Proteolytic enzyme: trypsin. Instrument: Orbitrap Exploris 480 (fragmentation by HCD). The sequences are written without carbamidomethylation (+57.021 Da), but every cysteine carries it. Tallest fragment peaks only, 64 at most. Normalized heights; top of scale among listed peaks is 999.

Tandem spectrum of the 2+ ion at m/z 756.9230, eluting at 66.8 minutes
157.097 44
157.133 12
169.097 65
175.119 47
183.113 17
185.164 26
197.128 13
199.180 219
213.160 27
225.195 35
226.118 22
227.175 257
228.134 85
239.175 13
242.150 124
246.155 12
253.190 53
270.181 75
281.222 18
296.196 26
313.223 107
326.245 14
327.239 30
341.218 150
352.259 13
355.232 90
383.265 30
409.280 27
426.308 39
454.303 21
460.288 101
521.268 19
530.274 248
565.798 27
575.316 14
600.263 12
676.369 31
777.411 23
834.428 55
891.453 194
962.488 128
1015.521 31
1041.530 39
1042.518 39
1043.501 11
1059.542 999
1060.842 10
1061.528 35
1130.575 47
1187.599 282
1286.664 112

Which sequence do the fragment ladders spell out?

A neutral mass of 1511.831 Da follows from the precursor at m/z 756.9230 with charge 2+.

y ladder, read from the C-terminal end, beginning with water plus a proton (19.018):
y1 175.119: +156.101 = R
y2 246.155: +71.036 = A
y4 460.288: +214.133 = possibly L/I + T
y5 575.316: +115.028 = D
y6 676.369: +101.053 = T
y7 777.411: +101.042 = T
y8 834.428: +57.017 = G
y9 891.453: +57.025 = G
y10 962.488: +71.035 = A
y11 1059.542: +97.054 = P
y12 1130.575: +71.033 = A
y13 1187.599: +57.024 = G
y14 1286.664: +99.065 = V
Delta mass, final y ion to intact peptide (MH+): 226.17 = maybe L/I + L/I

Start at 1.007 (a proton) and follow the b series from the N-terminus:
b2 227.175: +226.168 = maybe L/I + L/I
b3 326.245: +99.070 = V
b4 383.265: +57.020 = G
b5 454.303: +71.038 = A

So far the sequence reads <gap 226.168>VGAPAGGTTD<gap 214.133>AR, with masses in place of the unread parts.

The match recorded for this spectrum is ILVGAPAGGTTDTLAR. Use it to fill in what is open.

IL accounts for the 226.168 gap (calc. 226.168).
TL accounts for the 214.133 gap (calc. 214.132).
Its calculated mass is 1511.831 Da, and the precursor gives 1511.831.

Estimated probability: 0.99
Annotation: 175.12 = y1; 246.16 = y2; 460.29 = y4; 575.32 = y5; 676.37 = y6; 777.41 = y7; 834.43 = y8; 891.45 = y9; 962.49 = y10; 1059.54 = y11; 530.27 = y11 2+; 1130.58 = y12; 565.80 = y12 2+; 1187.60 = y13; 1286.66 = y14; 227.18 = b2; 326.25 = b3; 383.27 = b4; 454.30 = b5; 1041.53 = y11-H2O; 1042.52 = y11-NH3; 521.27 = y11-H2O 2+; 199.18 = a2; 426.31 = a5; 157.10 = int VG; 169.10 = int AP; 185.16 = int LV-CO; 213.16 = int LV; 226.12 = int GAP; 228.13 = int VGA; 270.18 = int LVG; 341.22 = int LVGA